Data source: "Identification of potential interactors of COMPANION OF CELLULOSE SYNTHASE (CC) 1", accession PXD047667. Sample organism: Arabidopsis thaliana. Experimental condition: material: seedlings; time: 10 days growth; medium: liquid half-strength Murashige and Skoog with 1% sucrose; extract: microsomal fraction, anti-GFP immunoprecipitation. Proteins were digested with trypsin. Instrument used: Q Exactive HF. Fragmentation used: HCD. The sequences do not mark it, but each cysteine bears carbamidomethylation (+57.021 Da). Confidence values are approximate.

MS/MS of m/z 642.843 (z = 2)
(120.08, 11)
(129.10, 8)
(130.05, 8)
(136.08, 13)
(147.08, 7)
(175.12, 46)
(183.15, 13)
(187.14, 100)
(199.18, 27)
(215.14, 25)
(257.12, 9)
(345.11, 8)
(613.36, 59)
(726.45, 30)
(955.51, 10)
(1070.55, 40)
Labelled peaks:
  175.12 y1 +R
  613.36 y5
  726.45 y6 +I
  955.51 y8 +ND
  1070.55 y9 +D
  215.14 b2 +TI
  187.14 a2
  345.11 int(DND)
Ranking:
1) TIDNDIPIIDR (prob. 99%)
Modifications: none
Chemical formula: C55H93N15O20
Backbone bonds with an ion: 5 of 10
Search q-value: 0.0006
Precursor neutral mass: 1283.671 Da
Order not fixed by the main ion series: T1-I2, N4-D5, P7-D10